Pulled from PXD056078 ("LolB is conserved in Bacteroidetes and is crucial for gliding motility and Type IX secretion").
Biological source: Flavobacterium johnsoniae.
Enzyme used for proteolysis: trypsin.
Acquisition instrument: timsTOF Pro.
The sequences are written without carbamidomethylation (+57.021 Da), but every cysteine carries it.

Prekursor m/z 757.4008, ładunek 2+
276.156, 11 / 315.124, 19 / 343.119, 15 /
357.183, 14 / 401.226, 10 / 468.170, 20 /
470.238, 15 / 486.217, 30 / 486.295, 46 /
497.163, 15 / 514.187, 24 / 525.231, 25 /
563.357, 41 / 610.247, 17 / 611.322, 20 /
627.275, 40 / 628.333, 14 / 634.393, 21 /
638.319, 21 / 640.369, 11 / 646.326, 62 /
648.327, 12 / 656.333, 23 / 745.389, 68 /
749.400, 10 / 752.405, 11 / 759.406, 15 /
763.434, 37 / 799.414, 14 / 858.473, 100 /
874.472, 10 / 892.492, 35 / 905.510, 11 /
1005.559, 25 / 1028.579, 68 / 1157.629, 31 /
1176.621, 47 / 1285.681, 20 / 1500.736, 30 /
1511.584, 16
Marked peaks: 858.47 [y7], 1028.58 [y9], 745.39 [y6], 646.33 [y5], 486.30 [y4], 1157.63 [y10], 486.22 [b5], 525.23 [b6-H2O], 656.33 [b7], 638.32 [b7-H2O], 1285.68 [y12], 628.33 [a7], 357.18 [b4], 276.16 [y2]
Matches:
1. EVGAEGILVCPIEK, probability 99%
Formula: C66H112N16O22S
Theoretical neutral mass: 1512.7858 Da
Precursor mass error: +0.8 ppm
Explained intensity: 50%
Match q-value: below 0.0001
Source protein: ATP phosphoribosyltransferase (hisG, A0A1M5SSD8)
Protein's organism: Flavobacterium johnsoniae
Observed mass: 1512.787 Da
Order not shown by the fragments: E1-V2, G3-A4, G6-I7, P11-I12, E13-K14